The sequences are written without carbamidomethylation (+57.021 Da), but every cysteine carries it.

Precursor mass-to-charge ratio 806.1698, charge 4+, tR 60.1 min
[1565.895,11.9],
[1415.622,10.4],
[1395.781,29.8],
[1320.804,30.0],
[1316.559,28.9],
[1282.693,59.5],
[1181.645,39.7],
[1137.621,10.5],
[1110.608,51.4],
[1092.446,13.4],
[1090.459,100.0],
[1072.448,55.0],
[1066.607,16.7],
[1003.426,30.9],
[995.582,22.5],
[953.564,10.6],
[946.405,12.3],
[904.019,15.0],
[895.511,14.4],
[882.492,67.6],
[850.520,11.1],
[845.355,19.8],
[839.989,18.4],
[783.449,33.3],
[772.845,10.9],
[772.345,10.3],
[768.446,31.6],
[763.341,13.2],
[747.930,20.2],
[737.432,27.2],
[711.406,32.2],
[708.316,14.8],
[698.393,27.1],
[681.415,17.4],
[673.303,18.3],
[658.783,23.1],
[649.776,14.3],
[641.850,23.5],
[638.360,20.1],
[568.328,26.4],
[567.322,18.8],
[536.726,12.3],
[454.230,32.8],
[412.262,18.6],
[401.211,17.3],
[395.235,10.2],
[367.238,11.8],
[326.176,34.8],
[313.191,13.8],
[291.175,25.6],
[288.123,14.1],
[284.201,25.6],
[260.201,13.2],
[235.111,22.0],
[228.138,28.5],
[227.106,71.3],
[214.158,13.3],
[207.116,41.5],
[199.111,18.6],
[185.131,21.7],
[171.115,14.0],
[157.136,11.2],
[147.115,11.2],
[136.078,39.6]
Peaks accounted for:
m/z 147.115: y1 +K
m/z 260.201: y2 +L
m/z 568.328: y5 +NGH
m/z 681.415: y6 +L
m/z 768.446: y7 +S
m/z 882.492: y8 +N
m/z 995.582: y9 +I
m/z 1110.608: y10 +D
m/z 1181.645: y11 +A
m/z 1282.693: y12 +T
m/z 641.850: y12^2+
m/z 1395.781: y13 +L
m/z 698.393: y13^2+
m/z 747.930: y14^2+ +V
m/z 1565.895: y15 +A
m/z 783.449: y15^2+
m/z 839.989: y16^2+ +I
m/z 904.019: y17^2+ +Q
m/z 953.564: y18^2+ +V
m/z 1066.607: y20^2+ +PE
m/z 711.406: y20^3+
m/z 235.111: b2 +AY
m/z 673.303: b6
m/z 845.355: b8 +GD
m/z 946.405: b9 +T
m/z 1003.426: b10 +G
m/z 1090.459: b11 +S
m/z 1316.559: b13 +PE
m/z 658.783: b13^2+
m/z 1415.622: b14 +V
m/z 708.316: b14^2+
m/z 772.345: b15^2+ +Q
m/z 895.511: y17-NH3^2+
m/z 1072.448: b11-H2O
m/z 536.726: b11-H2O^2+
m/z 649.776: b13-H2O^2+
m/z 763.341: b15-H2O^2+
m/z 207.116: a2
m/z 157.136: int. IA-CO
m/z 171.115: int. AV
m/z 185.131: int. IA
m/z 199.111: int. PE-CO
m/z 227.106: int. PE
m/z 228.138: int. VQ
m/z 284.201: int. IAV
m/z 288.123: int. TAD
m/z 313.191: int. QIA
m/z 326.176: int. PEV
m/z 401.211: int. LTAD
m/z 412.262: int. VQIA
m/z 567.322: int. PEVQI
m/z 638.360: int. PEVQIA
m/z 136.078: immonium Y
m/z 772.845: b15^2+ M+1
Best match: AYATHEGDTGSPEVQIAVLTADINSLNGHLK (very high, 99%)
Mods: none | Chemical formula: C139H221N39O49 | Monoisotopic mass: 3220.6000 Da | Matched intensity: 88% | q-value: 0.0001 | Protein match: Small ribosomal subunit protein uS15 (rpsO, A0A1D2JQP6) | Protein positions: 14-44 | Measured neutral mass: 3220.650 Da | Order not shown by the fragments: A1-Y2, A3-E6, G7-D8, P12-E13, N27-H29

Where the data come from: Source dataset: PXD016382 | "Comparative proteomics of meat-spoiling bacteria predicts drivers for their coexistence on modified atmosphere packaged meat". Recorded for this sample: material: bacterial cells; medium: meat simulation medium; time: exponential growth phase. Proteolysis: trypsin. Data were collected with HCD fragmentation on Q Exactive HF-X.